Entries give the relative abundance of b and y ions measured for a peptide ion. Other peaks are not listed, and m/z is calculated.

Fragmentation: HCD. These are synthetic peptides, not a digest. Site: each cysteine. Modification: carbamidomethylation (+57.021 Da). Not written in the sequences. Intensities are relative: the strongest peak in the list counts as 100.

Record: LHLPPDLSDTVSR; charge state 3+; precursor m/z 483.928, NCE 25
175.1190[5] = y1
231.6372[4] = y4++
251.1503[19] = b2
262.1510[21] = y2
279.6736[2] = b5++
289.1506[4] = y5++
332.6667[9] = y6++
337.1870[12] = b6++
361.2194[29] = y3
364.2343[40] = b3
389.2087[6] = y7++
393.7291[18] = b7++
437.2451[14] = b8++
461.2871[5] = b4
462.2671[57] = y4
494.7585[4] = b9++
495.2485[6] = y9++
543.7749[3] = y10++
545.2824[4] = b10++
577.2940[90] = y5
600.3170[1] = y11++
664.3260[89] = y6
673.3668[100] = b6
777.4101[8] = y7
786.4509[40] = b7
873.4828[3] = b8
892.4371[3] = y8
988.5098[3] = b9
989.4898[3] = y9
1089.5575[1] = b10

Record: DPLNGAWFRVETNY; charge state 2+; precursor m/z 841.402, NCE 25
182.0812[73] = y1
213.0870[32] = b2
296.1241[26] = y2
326.1711[95] = b3
397.1718[49] = y3
497.2354[29] = b5
568.2725[32] = b6
643.3198[35] = b11++
693.8437[65] = b12++
781.3839[64] = y6
928.4523[57] = y7
1114.5316[100] = y8
1185.5687[36] = y9
1242.5902[63] = y10

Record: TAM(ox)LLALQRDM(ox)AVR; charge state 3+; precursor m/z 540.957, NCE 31
173.0921[24] = b2
175.1190[16] = y1
320.1275[22] = b3
433.2115[5] = b4
446.2269[4] = y7++
492.2599[5] = y4
502.7689[15] = y8++
538.2875[68] = y9++
594.8295[92] = y10++
651.3715[100] = y11++
724.8892[66] = y12++
760.4078[4] = y13++

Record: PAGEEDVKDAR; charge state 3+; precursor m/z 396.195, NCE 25
169.0972[15] = b2
175.1190[4] = y1
226.1186[4] = b3
245.1426[12] = y4++
246.1561[55] = y2
294.6768[100] = y5++
352.1903[5] = y6++
355.1612[8] = b4
361.1830[35] = y3
416.7116[9] = y7++
471.2142[13] = b9++
481.2329[6] = y8++
484.2038[4] = b5
489.2780[25] = y4
509.7436[66] = y9++
545.2622[97] = y10++
588.3464[6] = y5
599.2308[47] = b6
698.2991[1] = b7
703.3734[6] = y6
832.4159[6] = y7

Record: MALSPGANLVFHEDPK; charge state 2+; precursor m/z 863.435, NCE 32
147.1128[8] = y1
203.0849[49] = b2
244.1656[100] = y2
316.1689[28] = b3
359.1925[5] = y3
403.2010[14] = b4
488.2351[4] = y4
500.2537[1] = b5
585.3011[1] = y10++
613.8118[2] = y11++
625.2940[14] = y5
662.3383[33] = y12++
705.8542[10] = y13++
742.3552[2] = b8
762.3963[1] = y14++
772.3624[23] = y6
790.3823[1] = b15++
797.9149[1] = y15++
871.4308[12] = y7
954.5077[1] = b10
984.5149[7] = y8
1098.5579[9] = y9
1169.5950[4] = y10
1226.6165[9] = y11
1238.6350[2] = b12
1323.6692[46] = y12
1367.6776[1] = b13
1410.7012[10] = y13
1482.7046[12] = b14
1523.7853[1] = y14

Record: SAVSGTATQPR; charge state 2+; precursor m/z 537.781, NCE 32
159.0764[32] = b2
175.1190[3] = y1
258.1448[18] = b3
272.1717[14] = y2
345.1768[8] = b4
458.7460[3] = y9++
501.2780[17] = y4
572.3151[19] = y5
673.3628[17] = y6
730.3842[47] = y7
817.4163[100] = y8
916.4847[13] = y9

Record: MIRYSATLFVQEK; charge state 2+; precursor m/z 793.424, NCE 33
147.1128[80] = y1
276.1554[12] = y2
404.2140[36] = y3
468.7522[10] = b8++
503.2824[13] = y4
823.4131[15] = b7
936.4971[69] = b8
1083.5656[100] = b9
1182.6340[44] = b10
1310.6925[14] = b11

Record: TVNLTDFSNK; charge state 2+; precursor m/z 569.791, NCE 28
147.1128[3] = y1
201.1234[94] = b2
261.1557[6] = y2
315.1663[41] = b3
348.1878[11] = y3
356.1690[1] = y6++
412.7111[1] = y7++
428.2504[6] = b4
469.7325[4] = y8++
495.2562[14] = y4
519.2667[2] = y9++
529.2980[1] = b5
610.2831[13] = y5
644.3250[1] = b6
711.3308[44] = y6
791.3934[1] = b7
824.4149[18] = y7
938.4578[100] = y8
1037.5262[1] = y9

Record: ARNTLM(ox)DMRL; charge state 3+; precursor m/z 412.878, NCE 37
132.1019[10] = y1
222.1217[4] = b4++
228.1455[13] = b2
288.2030[9] = y2
342.1884[27] = b3
419.2435[100] = y3
443.2361[84] = b4
534.2704[30] = y4
556.3202[17] = b5
681.3058[13] = y5

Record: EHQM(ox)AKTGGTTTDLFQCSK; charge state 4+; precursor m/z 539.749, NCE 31
147.1128[38] = y1
198.0873[31] = b3++
234.1448[23] = y2
267.1088[34] = b2
335.1549[17] = y5++
353.1626[4] = b10+++
394.1755[40] = y3
395.1674[15] = b3
515.2522[7] = y14+++
522.2341[54] = y4
630.2879[5] = b12++
669.3025[100] = y5
687.8013[38] = b13++
782.3865[25] = y6
897.4135[23] = y7

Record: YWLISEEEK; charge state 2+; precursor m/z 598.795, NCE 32
147.1128[4] = y1
276.1554[14] = y2
350.1499[89] = b2
367.6820[1] = y6++
405.1980[10] = y3
424.2240[1] = y7++
463.2340[11] = b3
517.2637[1] = y8++
534.2406[8] = y4
576.3181[1] = b4
621.2726[51] = y5
734.3567[52] = y6
847.4407[100] = y7
1033.5200[11] = y8
1050.4779[1] = b8

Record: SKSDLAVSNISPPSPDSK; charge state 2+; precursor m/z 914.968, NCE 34
147.1128[5] = y1
216.1343[14] = b2
234.1448[17] = y2
303.1663[4] = b3
418.1932[9] = b4
446.2245[24] = y4
531.2773[5] = b5
533.2566[6] = y5
602.3144[9] = b6
630.3093[10] = y6
701.3828[9] = b7
727.3621[100] = y7
788.4149[4] = b8
814.3941[26] = y8
902.4578[3] = b9
927.4782[4] = y9
1015.5419[3] = b10
1041.5211[6] = y10
1102.5739[5] = b11
1128.5531[18] = y11
1227.6216[9] = y12
1298.6587[9] = y13
1411.7427[2] = y14
1613.8018[3] = y16